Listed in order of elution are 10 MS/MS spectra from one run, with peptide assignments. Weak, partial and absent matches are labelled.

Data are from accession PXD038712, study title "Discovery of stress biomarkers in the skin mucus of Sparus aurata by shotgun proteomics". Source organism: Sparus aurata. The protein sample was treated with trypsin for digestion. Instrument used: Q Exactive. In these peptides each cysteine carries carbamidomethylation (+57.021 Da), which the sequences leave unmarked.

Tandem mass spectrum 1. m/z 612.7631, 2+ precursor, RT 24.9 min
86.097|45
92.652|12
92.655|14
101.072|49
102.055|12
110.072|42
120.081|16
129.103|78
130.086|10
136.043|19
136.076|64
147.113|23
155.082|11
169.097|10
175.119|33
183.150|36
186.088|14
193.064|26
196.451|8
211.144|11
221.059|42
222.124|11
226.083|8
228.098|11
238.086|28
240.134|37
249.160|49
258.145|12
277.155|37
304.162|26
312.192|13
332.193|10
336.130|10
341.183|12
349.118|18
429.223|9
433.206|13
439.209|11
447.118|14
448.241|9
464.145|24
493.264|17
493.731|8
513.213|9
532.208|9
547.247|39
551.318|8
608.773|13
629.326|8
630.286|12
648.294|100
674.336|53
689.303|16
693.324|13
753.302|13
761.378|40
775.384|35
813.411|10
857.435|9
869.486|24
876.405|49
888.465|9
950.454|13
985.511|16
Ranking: no confident match
Observed mass: 1223.512 Da

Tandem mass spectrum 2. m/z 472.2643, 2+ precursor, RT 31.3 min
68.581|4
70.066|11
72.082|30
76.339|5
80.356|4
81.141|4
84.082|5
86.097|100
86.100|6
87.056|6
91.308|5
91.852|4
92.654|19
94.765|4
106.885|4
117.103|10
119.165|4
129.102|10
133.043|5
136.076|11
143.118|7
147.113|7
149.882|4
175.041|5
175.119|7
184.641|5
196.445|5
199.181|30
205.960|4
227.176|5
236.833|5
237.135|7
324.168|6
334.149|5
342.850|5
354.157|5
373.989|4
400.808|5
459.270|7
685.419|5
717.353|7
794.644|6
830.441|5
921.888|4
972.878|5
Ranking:
1. ILEENGIR [low]
Observed mass: 942.514 Da
Annotated peaks: [(175.119, "y1"), (459.270, "y4"), (717.353, "y6"), (830.441, "y7"), (227.176, "b2"), (199.181, "a2"), (86.097, "L/I immonium"), (87.056, "N immonium")]

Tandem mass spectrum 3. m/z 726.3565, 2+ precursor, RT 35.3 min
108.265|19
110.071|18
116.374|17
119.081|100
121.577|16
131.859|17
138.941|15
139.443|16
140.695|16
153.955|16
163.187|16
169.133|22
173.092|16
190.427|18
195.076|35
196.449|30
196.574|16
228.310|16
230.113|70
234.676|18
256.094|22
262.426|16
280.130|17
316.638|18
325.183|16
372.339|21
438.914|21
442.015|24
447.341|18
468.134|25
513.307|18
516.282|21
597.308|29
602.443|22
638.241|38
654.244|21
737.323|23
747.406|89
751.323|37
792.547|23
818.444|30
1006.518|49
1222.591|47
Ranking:
1. TQSESTAPSVVSMK [fairly high]
Share of listed intensity explained: 25%; Observed mass: 1450.698 Da
Annotated peaks: [(747.406, "y7"), (818.444, "y8"), (1006.518, "y10"), (1222.591, "y12"), (230.113, "b2")]

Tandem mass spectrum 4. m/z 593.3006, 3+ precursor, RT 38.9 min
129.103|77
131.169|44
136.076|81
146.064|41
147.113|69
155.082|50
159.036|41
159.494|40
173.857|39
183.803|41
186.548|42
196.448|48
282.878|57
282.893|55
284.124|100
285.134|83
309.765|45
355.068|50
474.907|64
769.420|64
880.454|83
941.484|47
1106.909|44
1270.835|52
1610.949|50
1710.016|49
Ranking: unidentified
Observed mass: 1776.880 Da

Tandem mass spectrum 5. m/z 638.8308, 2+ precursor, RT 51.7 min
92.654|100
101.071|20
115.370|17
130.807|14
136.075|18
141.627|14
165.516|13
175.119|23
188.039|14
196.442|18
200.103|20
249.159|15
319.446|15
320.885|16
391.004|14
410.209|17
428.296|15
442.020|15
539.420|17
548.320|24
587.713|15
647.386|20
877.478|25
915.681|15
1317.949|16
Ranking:
1. AGAAETEVPLYR [fairly high]
Share of listed intensity explained: 29%; Observed mass: 1275.647 Da
Annotated peaks: [(175.119, "y1"), (548.320, "y4"), (647.386, "y5"), (877.478, "y7"), (200.103, "b3"), (101.071, "a2"), (136.075, "Y immonium")]

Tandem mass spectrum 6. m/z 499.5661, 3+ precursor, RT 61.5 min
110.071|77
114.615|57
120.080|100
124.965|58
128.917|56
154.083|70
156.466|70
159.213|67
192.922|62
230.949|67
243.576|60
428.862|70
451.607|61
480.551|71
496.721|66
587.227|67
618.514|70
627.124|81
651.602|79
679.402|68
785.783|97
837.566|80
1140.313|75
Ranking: no reliable match
Observed mass: 1495.676 Da

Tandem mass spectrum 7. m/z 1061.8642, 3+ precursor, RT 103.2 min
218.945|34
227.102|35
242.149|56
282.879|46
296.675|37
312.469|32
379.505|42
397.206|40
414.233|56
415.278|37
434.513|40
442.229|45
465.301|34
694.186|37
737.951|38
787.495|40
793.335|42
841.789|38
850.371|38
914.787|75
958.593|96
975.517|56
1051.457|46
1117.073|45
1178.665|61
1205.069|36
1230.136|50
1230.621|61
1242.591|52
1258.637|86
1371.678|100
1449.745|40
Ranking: no peptide assigned
Observed mass: 3182.571 Da

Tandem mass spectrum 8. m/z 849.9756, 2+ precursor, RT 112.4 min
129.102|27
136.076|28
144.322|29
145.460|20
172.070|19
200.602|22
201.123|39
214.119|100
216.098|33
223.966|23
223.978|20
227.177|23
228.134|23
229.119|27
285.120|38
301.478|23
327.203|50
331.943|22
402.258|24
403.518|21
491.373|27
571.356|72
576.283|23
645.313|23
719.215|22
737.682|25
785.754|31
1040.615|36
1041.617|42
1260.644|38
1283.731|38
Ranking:
1. SQSIGSVELNIPSVIR [fairly high]
Share of listed intensity explained: 26%; Observed mass: 1697.937 Da
Annotated peaks: [(571.356, "y5"), (1040.615, "y9"), (1283.731, "y12"), (216.098, "b2"), (285.120, "b3-H2O"), (1041.617, "y9 isotope")]

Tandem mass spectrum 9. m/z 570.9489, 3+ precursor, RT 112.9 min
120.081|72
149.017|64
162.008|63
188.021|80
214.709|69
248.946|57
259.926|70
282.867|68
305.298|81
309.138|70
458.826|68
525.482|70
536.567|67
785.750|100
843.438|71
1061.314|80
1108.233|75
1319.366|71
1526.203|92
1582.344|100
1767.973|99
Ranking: none found
Observed mass: 1709.825 Da

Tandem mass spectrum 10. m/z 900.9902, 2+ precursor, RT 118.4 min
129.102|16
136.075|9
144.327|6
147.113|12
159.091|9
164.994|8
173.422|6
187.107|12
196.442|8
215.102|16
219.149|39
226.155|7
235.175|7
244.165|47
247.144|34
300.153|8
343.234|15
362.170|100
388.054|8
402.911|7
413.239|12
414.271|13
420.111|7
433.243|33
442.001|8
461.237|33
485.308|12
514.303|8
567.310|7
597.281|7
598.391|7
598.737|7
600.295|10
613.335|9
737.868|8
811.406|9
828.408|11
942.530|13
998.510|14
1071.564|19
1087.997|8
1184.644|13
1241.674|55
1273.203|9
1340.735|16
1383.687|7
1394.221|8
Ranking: no confident match
Observed mass: 1799.966 Da